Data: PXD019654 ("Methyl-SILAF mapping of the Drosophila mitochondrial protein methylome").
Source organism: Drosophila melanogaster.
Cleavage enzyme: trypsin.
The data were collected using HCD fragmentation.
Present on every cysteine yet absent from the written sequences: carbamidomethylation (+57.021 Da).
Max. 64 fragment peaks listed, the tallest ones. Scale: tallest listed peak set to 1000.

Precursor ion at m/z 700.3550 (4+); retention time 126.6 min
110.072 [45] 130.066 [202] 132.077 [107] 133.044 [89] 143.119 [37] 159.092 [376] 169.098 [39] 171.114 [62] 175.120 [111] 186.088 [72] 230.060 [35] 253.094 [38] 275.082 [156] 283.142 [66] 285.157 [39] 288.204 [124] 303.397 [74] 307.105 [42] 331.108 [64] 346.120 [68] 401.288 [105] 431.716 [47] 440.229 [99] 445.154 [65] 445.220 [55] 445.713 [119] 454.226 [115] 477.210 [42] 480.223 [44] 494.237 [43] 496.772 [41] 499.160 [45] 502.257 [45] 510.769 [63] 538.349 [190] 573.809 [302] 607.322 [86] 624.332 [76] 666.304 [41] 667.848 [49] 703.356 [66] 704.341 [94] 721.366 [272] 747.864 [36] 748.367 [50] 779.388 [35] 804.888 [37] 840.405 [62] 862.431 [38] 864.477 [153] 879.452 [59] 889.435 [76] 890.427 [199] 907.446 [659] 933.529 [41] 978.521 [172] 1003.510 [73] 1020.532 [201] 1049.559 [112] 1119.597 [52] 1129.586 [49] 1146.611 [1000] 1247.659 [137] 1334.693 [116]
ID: QLHDINWIVANCSTPANYYHILR
Estimated probability: 0.99
Modified residues: only the fixed ones | Calculated mass: 2797.3759 Da | Error: +5.4 ppm | Matched intensity: 87% | Bonds covered: 18 of 22 | Source protein: 2-oxoglutarate dehydrogenase, mitochondrial (Ogdh1, A8JNU6) | Protein positions: 813-835
Fragment assignments: 1146.611 y9; 907.446 b7; 159.092 immonium W; 573.809 y9²⁺; 721.366 b6; 1020.532 b8; 890.427 b7-NH3; 538.349 y4; 978.521 y7; 275.082 internal NC; 864.477 y6; 1247.659 y10; 288.204 y2; 445.713 b7-NH3²⁺; 1334.693 y11; 454.226 b7²⁺; 1049.559 y8; 175.120 y1; 401.288 y3; 704.341 b6-NH3; 133.044 immonium C(cam); 607.322 b5; 624.332 y10²⁺; 889.435 b7-H2O; 1003.510 b8-NH3; 186.088 internal AN; 346.120 internal ANC; 703.356 b6-H2O; 283.142 internal PAN; 510.769 b8²⁺; 840.405 y14²⁺; 171.114 internal VA; 879.452 a7; 445.220 b7-H2O²⁺; 1119.597 b9; 748.367 y12²⁺ iso1; 667.848 y11²⁺; 1129.586 y9-NH3; 110.072 immonium H; 502.257 b8-NH3²⁺; 480.223 internal HDIN; 494.237 b4; 477.210 b4-NH3; 285.157 internal VAN; 169.098 internal PA; 253.094 internal HD; 143.119 internal VA-CO; 804.888 y13²⁺; 747.864 y12²⁺